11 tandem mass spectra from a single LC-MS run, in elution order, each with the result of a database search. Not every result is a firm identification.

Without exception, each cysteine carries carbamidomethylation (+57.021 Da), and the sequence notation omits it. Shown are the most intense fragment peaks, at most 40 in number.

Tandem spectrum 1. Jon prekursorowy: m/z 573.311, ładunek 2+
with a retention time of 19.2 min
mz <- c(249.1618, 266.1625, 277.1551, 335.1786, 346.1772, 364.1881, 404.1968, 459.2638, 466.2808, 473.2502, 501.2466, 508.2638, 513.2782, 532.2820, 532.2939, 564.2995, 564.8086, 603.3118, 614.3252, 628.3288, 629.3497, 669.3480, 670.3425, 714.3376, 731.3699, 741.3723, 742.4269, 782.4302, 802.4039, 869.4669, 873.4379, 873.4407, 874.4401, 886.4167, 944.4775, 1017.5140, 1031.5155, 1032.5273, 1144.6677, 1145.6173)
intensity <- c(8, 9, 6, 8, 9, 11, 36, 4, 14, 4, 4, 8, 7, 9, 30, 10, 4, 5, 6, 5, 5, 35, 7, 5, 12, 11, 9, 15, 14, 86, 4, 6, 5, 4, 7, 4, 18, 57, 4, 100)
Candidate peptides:
- ISAAAQAQADAK via the M+1 peak, probability 90%
Mods: none
Matched intensity: 23%
Cleavages seen: 7 of 11
Protein's organism: Chryseobacterium nematophagum
Observed mass: 1144.607 Da (M+1 peak)
Fragment matches:
y5	532.28
y6	603.31
y7	731.37
y8	802.40
y9	873.44
y10	944.48
y11	1031.52
y7-17	714.34
y9 iso1	874.44
y11 iso1	1032.53

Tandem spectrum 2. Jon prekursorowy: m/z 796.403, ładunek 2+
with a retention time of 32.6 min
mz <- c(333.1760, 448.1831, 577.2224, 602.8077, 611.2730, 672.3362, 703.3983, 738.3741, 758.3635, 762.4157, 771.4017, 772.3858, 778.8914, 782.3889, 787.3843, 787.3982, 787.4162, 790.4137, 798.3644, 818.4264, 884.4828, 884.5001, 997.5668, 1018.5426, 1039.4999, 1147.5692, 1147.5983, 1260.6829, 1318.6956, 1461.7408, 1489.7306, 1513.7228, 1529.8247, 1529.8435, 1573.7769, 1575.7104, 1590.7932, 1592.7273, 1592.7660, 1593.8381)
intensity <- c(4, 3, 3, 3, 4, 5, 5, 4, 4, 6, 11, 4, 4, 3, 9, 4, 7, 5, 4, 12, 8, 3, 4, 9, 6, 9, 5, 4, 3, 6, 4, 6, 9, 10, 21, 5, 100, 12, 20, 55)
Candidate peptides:
- Q(deam)SGGTYLLTGHTDIK, probability 70%
- QSGGTYLLTGHTDIK via the M+1 peak, probability 10%
- something unlisted, probability 20%
Observed mass: 1590.791 Da
Fragment matches, taking the likeliest candidate:
y7	771.40
y8	884.48
y9	997.57
y12	1318.70
b6-18	577.22
precursor-18(2+)	787.40

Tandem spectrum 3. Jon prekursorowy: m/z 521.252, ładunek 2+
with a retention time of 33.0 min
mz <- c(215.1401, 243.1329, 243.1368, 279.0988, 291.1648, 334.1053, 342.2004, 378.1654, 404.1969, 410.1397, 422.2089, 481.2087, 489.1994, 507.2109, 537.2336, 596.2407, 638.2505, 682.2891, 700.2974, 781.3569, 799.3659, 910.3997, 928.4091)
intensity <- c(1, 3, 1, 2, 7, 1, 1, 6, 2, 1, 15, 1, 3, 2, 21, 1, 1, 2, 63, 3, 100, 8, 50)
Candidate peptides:
- IEVYDMSGK, probability 99%
Mods: none
Matched intensity: 97%
Cleavages seen: 6 of 8
Observed mass: 1040.489 Da
Termini: one end was not made by the enzyme
Fragment matches:
y3	291.16
y4	422.21
y5	537.23
y6	700.30
y7	799.37
y8	928.41
b2	243.13
b3	342.20
y4-18	404.20
y6-18	682.29
y7-18	781.36
y8-18	910.40
a2	215.14
internal-YD	279.10
internal-DMS	334.11
internal-VYD	378.17
internal-YDM	410.14
internal-EVYD	507.21

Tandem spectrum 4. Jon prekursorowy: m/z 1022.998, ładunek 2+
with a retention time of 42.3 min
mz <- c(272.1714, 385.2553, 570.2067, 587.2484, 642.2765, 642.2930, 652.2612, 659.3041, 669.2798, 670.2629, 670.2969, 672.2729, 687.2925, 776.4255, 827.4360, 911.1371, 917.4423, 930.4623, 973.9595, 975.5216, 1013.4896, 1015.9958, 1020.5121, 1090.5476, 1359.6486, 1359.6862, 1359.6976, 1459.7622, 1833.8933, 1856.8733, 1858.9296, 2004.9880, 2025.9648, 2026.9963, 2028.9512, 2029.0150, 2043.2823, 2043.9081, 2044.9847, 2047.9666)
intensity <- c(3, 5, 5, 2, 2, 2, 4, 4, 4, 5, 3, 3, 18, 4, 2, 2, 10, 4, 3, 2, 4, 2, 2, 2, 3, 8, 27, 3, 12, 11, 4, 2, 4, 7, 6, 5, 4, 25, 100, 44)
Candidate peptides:
- VSNNN(deam)GVPTADAGADYIIPR, probability 45%
- VSNN(deam)NGVPTADAGADYIIPR, probability 25%
- VSN(deam)NNGVPTADAGADYIIPR, probability 15%
- something unlisted, probability 15%
Observed mass: 2043.981 Da
Fragment matches, taking the likeliest candidate:
y2	272.17
y3	385.26
y6	776.43
y9	975.52
y10	1090.55
y13	1359.69
b6	587.25
b6-17	570.21
b7-17	669.28
precursor	2044.98

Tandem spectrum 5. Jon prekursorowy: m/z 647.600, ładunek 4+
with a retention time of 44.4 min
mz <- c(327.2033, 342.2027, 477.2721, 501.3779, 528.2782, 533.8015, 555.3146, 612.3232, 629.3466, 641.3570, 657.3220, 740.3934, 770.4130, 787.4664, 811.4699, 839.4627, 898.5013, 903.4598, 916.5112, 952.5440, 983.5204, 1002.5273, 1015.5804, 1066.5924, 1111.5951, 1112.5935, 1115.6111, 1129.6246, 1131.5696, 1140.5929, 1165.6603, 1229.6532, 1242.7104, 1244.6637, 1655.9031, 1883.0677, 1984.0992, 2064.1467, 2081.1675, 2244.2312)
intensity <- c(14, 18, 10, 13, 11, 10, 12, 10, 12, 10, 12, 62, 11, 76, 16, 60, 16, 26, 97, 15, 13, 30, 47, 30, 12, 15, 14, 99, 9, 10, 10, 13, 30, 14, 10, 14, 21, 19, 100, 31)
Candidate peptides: unidentified
Observed mass: 2586.371 Da

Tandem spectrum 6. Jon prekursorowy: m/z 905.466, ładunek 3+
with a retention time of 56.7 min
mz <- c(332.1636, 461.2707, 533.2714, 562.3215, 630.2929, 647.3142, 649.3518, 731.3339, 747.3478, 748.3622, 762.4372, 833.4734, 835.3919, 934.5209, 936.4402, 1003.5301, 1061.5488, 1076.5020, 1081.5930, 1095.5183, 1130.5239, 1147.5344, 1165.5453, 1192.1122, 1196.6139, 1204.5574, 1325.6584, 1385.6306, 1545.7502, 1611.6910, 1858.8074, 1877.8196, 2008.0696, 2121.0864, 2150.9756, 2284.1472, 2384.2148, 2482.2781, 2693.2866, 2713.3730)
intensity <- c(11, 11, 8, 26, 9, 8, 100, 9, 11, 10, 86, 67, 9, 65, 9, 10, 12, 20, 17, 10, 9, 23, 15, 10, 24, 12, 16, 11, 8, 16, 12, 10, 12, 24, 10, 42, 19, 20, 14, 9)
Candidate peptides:
- TMVVYN(deam)PDITNYIVRFDPNWKK, probability 55%
- something unlisted, probability 45%
Observed mass: 2713.376 Da
Fragment matches:
y16(2+)	1003.53
y17	2121.09
y18	2284.15
y19(2+)	1192.11
y20	2482.28
b3	332.16

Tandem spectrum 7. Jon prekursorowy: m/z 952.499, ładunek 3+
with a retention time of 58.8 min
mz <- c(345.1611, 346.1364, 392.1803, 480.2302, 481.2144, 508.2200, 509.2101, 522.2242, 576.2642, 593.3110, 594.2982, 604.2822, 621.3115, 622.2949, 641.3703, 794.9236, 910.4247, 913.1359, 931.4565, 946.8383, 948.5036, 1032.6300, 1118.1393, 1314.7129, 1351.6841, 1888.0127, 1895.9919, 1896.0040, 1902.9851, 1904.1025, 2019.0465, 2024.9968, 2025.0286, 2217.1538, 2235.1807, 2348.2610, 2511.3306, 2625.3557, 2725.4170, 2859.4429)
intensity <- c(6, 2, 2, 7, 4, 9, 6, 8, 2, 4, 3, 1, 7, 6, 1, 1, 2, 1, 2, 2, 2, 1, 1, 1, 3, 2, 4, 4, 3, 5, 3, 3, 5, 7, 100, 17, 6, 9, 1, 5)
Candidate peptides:
- MVNYIPIEGMVSQ(deam)NVLNKIHNIEAK, probability 25%
- MVNYIPIEGMVSQNVLNKIHN(deam)IEAK, probability 20%
- MVNYIPIEGMVSQN(deam)VLNKIHNIEAK, probability 20%
- MVNYIPIEGMVSQNVLN(deam)KIHNIEAK, probability 15%
- something unlisted, probability 20%
Observed mass: 2854.475 Da
Fragment matches, taking the likeliest candidate:
y17	1896.00
y17(2+)	948.50
y18	2025.03
y20	2235.18
y21	2348.26
y22	2511.33
y23	2625.36
b3	345.16
b4	508.22
b5	621.31
y20-18	2217.15
b5-17	604.28
a4	480.23
a5	593.31
precursor-17(3+)	946.84

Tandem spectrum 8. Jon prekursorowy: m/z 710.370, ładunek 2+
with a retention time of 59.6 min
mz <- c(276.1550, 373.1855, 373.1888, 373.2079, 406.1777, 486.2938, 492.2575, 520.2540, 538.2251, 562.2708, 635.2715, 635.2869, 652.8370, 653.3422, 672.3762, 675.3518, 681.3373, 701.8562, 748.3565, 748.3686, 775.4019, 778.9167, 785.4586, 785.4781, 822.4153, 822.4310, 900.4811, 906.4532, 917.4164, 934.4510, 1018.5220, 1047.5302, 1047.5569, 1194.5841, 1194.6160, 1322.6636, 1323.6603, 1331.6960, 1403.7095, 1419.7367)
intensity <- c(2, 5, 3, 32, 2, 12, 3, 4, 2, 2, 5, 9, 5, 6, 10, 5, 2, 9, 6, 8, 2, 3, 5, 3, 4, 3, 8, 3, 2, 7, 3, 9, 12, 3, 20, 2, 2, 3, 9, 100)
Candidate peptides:
- PQFFDIWLPEK, probability 99%
Mods: none
Matched intensity: 82%
Cleavages seen: 9 of 10
Observed mass: 1418.725 Da
Termini: one end was not made by the enzyme
Fragment matches:
y2	276.16
y3	373.21
y4	486.29
y5	672.38
y6	785.46
y7	900.48
y8	1047.56
y9	1194.62
y10	1322.66
b3	373.19
b4	520.25
b5	635.29
b6	748.37
b7	934.45
b8	1047.53
y10-18(2+)	652.84
y10-17(2+)	653.34
b7-17	917.42
a4	492.26
a7	906.45
precursor-17(2+)	701.86
precursor	1419.74
y10 iso1	1323.66

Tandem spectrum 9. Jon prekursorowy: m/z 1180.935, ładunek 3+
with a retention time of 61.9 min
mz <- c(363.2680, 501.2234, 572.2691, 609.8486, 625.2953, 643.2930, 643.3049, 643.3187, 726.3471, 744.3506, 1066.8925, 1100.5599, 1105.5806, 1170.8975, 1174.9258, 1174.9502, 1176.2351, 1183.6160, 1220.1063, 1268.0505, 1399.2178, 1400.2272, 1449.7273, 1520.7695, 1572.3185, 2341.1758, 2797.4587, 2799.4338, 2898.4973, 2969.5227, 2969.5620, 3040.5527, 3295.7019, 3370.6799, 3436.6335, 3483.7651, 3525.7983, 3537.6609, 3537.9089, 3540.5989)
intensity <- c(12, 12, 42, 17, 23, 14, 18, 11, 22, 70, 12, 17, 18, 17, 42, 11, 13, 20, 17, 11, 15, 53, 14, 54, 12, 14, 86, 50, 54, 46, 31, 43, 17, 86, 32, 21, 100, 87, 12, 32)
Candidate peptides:
- GLGN(deam)GTAATPFIVTNEITDSYTVLPGDDYIRLR, probability 55%
- something unlisted, probability 45%
Observed mass: 3539.783 Da
Fragment matches:
y20	2341.18
y24	2797.46
y24(2+)	1399.22
y25	2898.50
y25(2+)	1449.73
y26	2969.52
y27	3040.55
y27(2+)	1520.77
y31	3370.68
y32	3483.77
b6	501.22
b7	572.27
b8	643.30
b9	744.35
y30-18	3295.70
b8-18	625.30
b9-18	726.35
b13-17	1183.62
precursor-18(3+)	1174.93

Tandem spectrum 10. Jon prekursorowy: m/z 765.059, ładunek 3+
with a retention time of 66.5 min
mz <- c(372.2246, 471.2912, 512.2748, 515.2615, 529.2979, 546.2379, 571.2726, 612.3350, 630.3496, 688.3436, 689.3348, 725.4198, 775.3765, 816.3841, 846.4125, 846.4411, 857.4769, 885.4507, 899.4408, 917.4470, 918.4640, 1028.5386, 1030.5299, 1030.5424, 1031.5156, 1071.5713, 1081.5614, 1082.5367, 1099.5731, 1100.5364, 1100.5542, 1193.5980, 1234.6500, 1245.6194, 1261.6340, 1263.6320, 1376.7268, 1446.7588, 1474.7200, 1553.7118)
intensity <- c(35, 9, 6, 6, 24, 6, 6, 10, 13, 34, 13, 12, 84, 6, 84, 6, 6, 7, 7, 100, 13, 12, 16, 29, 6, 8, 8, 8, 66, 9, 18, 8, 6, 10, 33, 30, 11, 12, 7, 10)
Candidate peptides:
- ITSQVTLNGNAYIAASGCVPQK via the M+1 peak, probability 80%
- ITSQVTLNGN(deam)AYIAASGCVPQK, probability 5%
- something unlisted, probability 15%
Observed mass: 2292.155 Da (M+1 peak)
Fragment matches, taking the likeliest candidate:
y3	372.22
y4	471.29
y6	688.34
y7	775.38
y8	846.41
y9	917.45
y10	1030.53
y11	1193.60
b5	529.30
b6	630.35
b8	857.48
b10	1028.54
b11	1099.57
b14	1446.76
y9-18	899.44
b5-17	512.27
b6-18	612.34
b7-18	725.42
b11-18	1081.56
b11-17	1082.54
b12-17	1245.62

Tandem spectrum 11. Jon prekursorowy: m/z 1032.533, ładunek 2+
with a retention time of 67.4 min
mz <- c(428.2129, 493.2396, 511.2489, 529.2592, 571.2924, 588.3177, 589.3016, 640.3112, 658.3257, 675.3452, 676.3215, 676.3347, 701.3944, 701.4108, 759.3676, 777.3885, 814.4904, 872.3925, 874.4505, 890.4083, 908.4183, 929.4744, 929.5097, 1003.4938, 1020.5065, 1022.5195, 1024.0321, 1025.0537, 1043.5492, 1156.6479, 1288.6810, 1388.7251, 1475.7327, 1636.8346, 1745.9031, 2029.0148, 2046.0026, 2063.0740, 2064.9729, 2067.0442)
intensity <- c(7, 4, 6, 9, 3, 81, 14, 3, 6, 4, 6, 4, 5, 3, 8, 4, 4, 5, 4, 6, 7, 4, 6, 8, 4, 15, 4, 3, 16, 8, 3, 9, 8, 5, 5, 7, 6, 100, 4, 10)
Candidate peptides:
- Q(deam)GLQTFTMINDLIPNMVK, probability 75%
- QGLQ(deam)TFTMINDLIPNMVK, probability 20%
Observed mass: 2063.051 Da
Fragment matches, taking the likeliest candidate:
y5	588.32
y6	701.39
y7	814.49
y8	929.51
y9	1043.55
y10	1156.65
y12	1388.73
y14	1636.83
b4	428.21
b5	529.26
b6	676.33
b7	777.39
b8	908.42
y5-17	571.29
y15-17(2+)	874.45
b5-18	511.25
b6-18	658.33
b7-18	759.37
b8-18	890.41
b9-18	1003.49
precursor-17(2+)	1024.03

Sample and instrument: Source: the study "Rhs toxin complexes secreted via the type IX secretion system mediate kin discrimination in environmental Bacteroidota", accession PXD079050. The sample under study is from Chryseobacterium nematophagum. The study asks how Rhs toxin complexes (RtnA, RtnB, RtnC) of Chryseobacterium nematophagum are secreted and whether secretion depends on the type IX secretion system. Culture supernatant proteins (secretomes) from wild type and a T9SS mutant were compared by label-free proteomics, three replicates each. The sample: material: culture supernatant (secreted proteins); genotype: wild type; time: overnight culture; extract: TCA precipitation. Proteins were cut into peptides with trypsin. Mass spectrometer: timsTOF HT.